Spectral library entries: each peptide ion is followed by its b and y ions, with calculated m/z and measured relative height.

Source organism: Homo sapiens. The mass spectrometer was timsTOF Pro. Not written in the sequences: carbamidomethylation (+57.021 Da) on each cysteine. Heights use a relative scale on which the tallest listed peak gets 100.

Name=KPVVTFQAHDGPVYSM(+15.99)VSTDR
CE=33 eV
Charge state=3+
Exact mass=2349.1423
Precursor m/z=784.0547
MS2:
325.223 | 74.2 "b3" / 478.226 | 63.9 "y4"
504.785 | 33.0 "b9++" / 525.340 | 12.4 "b5"
562.298 | 63.9 "b10++" / 585.777 | 59.8 "y10++"
590.809 | 62.9 "b11++" / 614.287 | 67.0 "y11++"
672.408 | 24.7 "b6" / 688.870 | 100.0 "b13++"
724.329 | 53.6 "y6" / 740.330 | 85.5 "y13++"
770.401 | 56.7 "b14++" / 775.849 | 49.5 "y14++"
800.466 | 10.3 "b7" / 811.361 | 67.0 "y7"
871.504 | 24.7 "b8" / 887.435 | 70.1 "b16++"
913.412 | 64.9 "y16++" / 963.936 | 43.3 "y17++"
974.425 | 35.1 "y8" / 1008.562 | 63.9 "b9"
1013.470 | 46.4 "y18++" / 1063.005 | 73.2 "y19++"
1088.523 | 26.8 "b20++" / 1111.531 | 48.5 "y20++"
1170.546 | 12.4 "y10" / 1342.594 | 50.5 "y12"
1479.653 | 28.9 "y13"

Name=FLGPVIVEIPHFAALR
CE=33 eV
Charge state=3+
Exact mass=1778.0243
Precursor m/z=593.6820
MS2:
261.160 | 36.1 "b2" / 318.181 | 48.1 "b3"
357.706 | 41.8 "y6++" / 359.240 | 16.3 "y3"
406.232 | 72.1 "y7++" / 415.234 | 38.0 "b4"
430.277 | 55.3 "y4" / 462.774 | 78.9 "y8++"
514.302 | 24.5 "b5" / 527.296 | 100.0 "y9++"
576.830 | 47.6 "y10++" / 577.346 | 85.1 "y5"
633.372 | 33.6 "y11++" / 714.405 | 41.8 "y6"
746.422 | 25.0 "b14++" / 759.943 | 32.2 "y14++"
811.457 | 79.8 "y7" / 816.485 | 16.8 "y15++"
855.497 | 5.3 "b8" / 924.541 | 31.2 "y8"
1053.584 | 90.9 "y9" / 1152.652 | 40.9 "y10"
1265.736 | 18.8 "y11"

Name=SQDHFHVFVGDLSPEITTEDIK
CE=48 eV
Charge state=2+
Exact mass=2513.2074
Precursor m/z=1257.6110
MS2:
468.184 | 79.3 "b4" / 605.314 | 100.0 "y5"
615.252 | 81.0 "b5" / 706.362 | 93.7 "y6"
851.379 | 77.8 "b7" / 998.448 | 19.0 "b8"
1045.541 | 71.4 "y9" / 1132.573 | 19.0 "y10"
1269.565 | 15.9 "b11"

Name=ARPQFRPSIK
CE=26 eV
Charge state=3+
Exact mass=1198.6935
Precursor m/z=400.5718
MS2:
378.717 | 100.0 "b6++" / 427.243 | 34.4 "b7++"
444.282 | 34.9 "y4" / 453.257 | 40.5 "b4"
470.759 | 70.3 "b8++" / 600.325 | 30.2 "b5"
747.451 | 33.3 "y6" / 853.479 | 22.0 "b7"
875.510 | 14.9 "y7" / 940.511 | 23.6 "b8"

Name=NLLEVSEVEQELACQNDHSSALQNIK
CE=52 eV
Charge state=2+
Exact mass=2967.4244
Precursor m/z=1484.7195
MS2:
502.298 | 100.0 "y4" / 569.329 | 84.1 "b5"
615.382 | 34.8 "y5" / 686.420 | 34.8 "y6"
860.484 | 69.6 "y8" / 884.472 | 21.7 "b8"
1013.515 | 37.7 "b9" / 1226.612 | 14.5 "y11"
1354.671 | 31.9 "y12"

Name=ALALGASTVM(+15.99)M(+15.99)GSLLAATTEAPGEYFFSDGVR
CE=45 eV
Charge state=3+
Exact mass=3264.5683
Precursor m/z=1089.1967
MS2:
256.166 | 60.4 "b3" / 274.187 | 74.6 "y2"
331.209 | 25.4 "y3" / 369.250 | 68.7 "b4"
414.206 | 64.2 "y7++" / 426.271 | 34.3 "b5"
446.236 | 30.6 "y4" / 497.308 | 57.5 "b6"
533.268 | 47.0 "y5" / 584.340 | 17.2 "b7"
637.296 | 100.0 "y11++" / 672.815 | 28.4 "y12++"
680.336 | 39.6 "y6" / 685.388 | 47.0 "b8"
737.336 | 38.8 "y13++" / 784.456 | 17.9 "b9"
787.860 | 42.5 "y14++" / 827.405 | 39.6 "y7"
838.384 | 44.0 "y15++" / 873.902 | 17.2 "y16++"
909.421 | 34.3 "y17++" / 931.492 | 15.7 "b10"
990.468 | 44.0 "y8" / 1078.527 | 22.4 "b11"
1119.510 | 29.9 "y9" / 1135.549 | 43.3 "b12"
1176.532 | 15.7 "y10" / 1222.581 | 17.2 "b13"
1273.585 | 47.8 "y11" / 1335.665 | 17.2 "b14"
1344.622 | 18.7 "y12" / 1448.749 | 24.6 "b15"
1449.170 | 36.6 "y28++" / 1473.664 | 39.6 "y13"
1519.786 | 17.2 "b16" / 1574.712 | 8.2 "y14"
1590.823 | 38.1 "b17" / 1691.871 | 20.2 "b18"

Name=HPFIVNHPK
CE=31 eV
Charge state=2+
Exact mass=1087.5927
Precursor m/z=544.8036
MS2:
244.166 | 100.0 "y2" / 381.224 | 61.2 "y3"
495.267 | 20.7 "y4" / 495.271 | 88.8 "b4"
594.336 | 54.3 "y5" / 594.340 | 46.6 "b5"
707.420 | 35.4 "y6" / 708.383 | 37.9 "b6"
854.488 | 40.5 "y7" / 951.541 | 37.1 "y8"

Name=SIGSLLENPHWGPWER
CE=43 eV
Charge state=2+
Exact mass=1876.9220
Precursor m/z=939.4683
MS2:
304.162 | 71.4 "y2" / 345.177 | 100.0 "b4"
458.261 | 59.8 "b5" / 490.241 | 82.1 "y3"
571.345 | 58.9 "b6" / 587.294 | 40.2 "y4"
644.315 | 19.6 "y5" / 700.388 | 35.7 "b7"
814.430 | 46.4 "b8" / 830.394 | 66.1 "y6"
967.453 | 42.8 "y7" / 1064.506 | 17.9 "y8"
1178.549 | 45.5 "y9" / 1234.621 | 40.2 "b11"
1420.676 | 24.1 "y11"

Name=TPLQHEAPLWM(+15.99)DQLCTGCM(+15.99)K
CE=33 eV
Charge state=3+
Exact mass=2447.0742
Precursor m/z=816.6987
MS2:
294.148 | 55.6 "y2" / 386.643 | 28.8 "y6++"
389.198 | 13.1 "b7++" / 437.725 | 61.2 "b8++"
454.179 | 37.5 "y3" / 494.267 | 66.3 "b9++"
511.200 | 27.5 "y4" / 587.306 | 50.6 "b10++"
612.248 | 30.0 "y5" / 638.245 | 35.6 "y10++"
660.824 | 53.8 "b11++" / 706.352 | 33.1 "b6"
718.337 | 30.0 "b12++" / 731.285 | 41.9 "y11++"
772.279 | 45.6 "y6" / 777.389 | 80.6 "b7"
782.367 | 100.0 "b13++" / 836.354 | 33.7 "y13++"
838.909 | 18.8 "b14++" / 874.442 | 6.2 "b8"
885.363 | 40.0 "y7" / 918.924 | 41.3 "b15++"
987.526 | 49.4 "b9" / 1004.923 | 21.9 "y16++"
1013.421 | 6.2 "y8" / 1068.952 | 40.0 "y17++"
1128.448 | 31.2 "y9" / 1173.605 | 31.2 "b10"
1275.484 | 13.7 "y10" / 1461.563 | 34.4 "y11"